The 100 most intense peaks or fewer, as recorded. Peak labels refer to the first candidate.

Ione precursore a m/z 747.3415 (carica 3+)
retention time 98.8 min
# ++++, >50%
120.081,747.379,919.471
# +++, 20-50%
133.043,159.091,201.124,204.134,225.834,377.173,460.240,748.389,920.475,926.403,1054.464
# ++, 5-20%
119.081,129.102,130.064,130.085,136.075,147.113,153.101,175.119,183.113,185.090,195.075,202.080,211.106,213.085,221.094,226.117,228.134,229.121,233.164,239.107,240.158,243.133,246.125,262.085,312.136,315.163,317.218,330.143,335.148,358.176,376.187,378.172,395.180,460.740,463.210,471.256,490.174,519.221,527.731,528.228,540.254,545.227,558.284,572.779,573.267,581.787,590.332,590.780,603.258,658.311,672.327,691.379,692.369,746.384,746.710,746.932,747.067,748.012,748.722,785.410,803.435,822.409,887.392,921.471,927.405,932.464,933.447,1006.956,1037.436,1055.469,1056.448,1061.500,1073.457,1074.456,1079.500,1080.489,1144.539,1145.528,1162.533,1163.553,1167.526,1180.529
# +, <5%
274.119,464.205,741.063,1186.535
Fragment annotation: -
Interpretation: unidentified

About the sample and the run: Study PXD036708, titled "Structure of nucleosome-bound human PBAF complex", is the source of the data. Sample: Homo sapiens. PBAF (expressed in Expi293F cells) mixed 1:1 with acetylated nucleosome plus ADP-BeF3, cross-linked with DSS, acetone precipitated, reduced, alkylated, trypsin digested, C18 desalted; EASY-nLC, Q Exactive DDA, pLink2 analysis. Recorded for this sample: strain: Expi293F; material: purified recombinant PBAF complex bound to acetylated nucleosome; treatment: DSS cross-linking with ADP-BeF3. Enzyme used for proteolysis: trypsin. Data were collected with HCD fragmentation on Q Exactive.